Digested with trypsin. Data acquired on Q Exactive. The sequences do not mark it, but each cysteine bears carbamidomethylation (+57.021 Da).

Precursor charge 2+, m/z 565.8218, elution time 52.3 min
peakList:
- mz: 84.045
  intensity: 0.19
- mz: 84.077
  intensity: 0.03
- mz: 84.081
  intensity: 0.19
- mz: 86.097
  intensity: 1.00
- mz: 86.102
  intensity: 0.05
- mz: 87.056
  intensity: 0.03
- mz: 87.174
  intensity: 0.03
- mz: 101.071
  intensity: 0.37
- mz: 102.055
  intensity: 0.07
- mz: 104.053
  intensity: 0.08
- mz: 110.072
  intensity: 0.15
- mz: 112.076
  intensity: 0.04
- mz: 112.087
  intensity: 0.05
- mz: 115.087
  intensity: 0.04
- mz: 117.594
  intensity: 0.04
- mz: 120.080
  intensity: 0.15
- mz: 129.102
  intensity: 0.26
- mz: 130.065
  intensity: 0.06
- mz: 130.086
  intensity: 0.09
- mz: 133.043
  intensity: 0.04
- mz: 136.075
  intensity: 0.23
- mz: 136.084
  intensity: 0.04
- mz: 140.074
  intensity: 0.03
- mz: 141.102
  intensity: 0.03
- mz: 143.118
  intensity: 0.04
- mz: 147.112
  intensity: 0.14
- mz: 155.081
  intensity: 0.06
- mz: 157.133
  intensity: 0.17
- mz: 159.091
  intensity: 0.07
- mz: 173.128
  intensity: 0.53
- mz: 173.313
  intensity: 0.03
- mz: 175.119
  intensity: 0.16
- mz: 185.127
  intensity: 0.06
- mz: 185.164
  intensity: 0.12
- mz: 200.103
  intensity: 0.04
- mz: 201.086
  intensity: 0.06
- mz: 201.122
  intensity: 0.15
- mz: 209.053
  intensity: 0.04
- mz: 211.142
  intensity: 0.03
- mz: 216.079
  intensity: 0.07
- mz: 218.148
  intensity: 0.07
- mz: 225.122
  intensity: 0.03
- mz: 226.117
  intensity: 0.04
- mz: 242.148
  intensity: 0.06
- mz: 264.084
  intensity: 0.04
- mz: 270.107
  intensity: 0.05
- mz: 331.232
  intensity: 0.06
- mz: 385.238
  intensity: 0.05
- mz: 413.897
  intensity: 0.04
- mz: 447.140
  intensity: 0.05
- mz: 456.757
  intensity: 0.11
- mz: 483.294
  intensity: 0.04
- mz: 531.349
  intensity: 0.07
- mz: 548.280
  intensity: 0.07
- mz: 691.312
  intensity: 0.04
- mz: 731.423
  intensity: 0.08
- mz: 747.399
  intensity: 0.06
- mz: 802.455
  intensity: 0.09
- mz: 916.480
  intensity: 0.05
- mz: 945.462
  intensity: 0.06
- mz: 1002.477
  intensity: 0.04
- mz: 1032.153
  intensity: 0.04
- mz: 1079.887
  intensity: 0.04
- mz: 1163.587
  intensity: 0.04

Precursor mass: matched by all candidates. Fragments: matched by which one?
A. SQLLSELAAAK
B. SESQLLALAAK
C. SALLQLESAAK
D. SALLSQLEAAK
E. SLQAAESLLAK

Choice E (SLQAAESLLAK).

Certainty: confident
What each peak is: 86.10 is immonium L/I, 173.13 is a2, 101.07 is immonium Q, 129.10 is y1-H2O, 84.05 is immonium E-H2O, 84.08 is immonium K-NH3, 201.12 is b2, 147.11 is y1, 456.76 is y9-H2O^2, 802.46 is y8, 130.09 is y1-NH3, 731.42 is y7, 102.06 is immonium E, 218.15 is y2, 531.35 is y5, 331.23 is y3, 385.24 is internal SLLA